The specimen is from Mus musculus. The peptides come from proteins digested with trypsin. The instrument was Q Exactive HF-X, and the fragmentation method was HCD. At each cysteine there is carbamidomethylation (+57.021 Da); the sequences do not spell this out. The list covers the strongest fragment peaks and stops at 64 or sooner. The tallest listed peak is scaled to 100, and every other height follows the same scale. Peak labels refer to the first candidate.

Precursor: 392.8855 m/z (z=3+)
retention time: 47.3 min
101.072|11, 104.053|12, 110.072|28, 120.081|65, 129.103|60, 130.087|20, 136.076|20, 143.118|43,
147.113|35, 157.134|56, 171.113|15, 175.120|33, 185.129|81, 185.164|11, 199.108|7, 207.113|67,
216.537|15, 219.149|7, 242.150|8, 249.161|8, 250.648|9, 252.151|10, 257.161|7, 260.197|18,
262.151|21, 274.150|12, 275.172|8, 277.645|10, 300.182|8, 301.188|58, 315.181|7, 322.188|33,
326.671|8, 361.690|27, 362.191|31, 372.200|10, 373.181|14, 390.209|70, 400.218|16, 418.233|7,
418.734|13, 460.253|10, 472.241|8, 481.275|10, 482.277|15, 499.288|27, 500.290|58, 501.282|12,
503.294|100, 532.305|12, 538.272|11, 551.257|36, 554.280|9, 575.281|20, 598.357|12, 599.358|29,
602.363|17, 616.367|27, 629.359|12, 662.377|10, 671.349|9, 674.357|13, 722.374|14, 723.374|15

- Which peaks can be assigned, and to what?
  y1 175.120
y2 262.151
y3 390.209
y4 503.294
y4 2+ 252.151
y5 602.363
b5 575.281
b6 674.357
y3-H2O 372.200
y3-NH3 373.181
Imm-Q 101.072
Imm-M 104.053

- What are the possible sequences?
  MKDSLVLQSR
How sure: 99%

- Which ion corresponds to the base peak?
  The ion y4 accounts for m/z 503.294: the last 4 residues (LQSR), charge 1+.

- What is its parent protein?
  Probable cytosolic iron-sulfur protein assembly protein CIAO1 (Ciao1, Q99KN2), residues 1 to 10.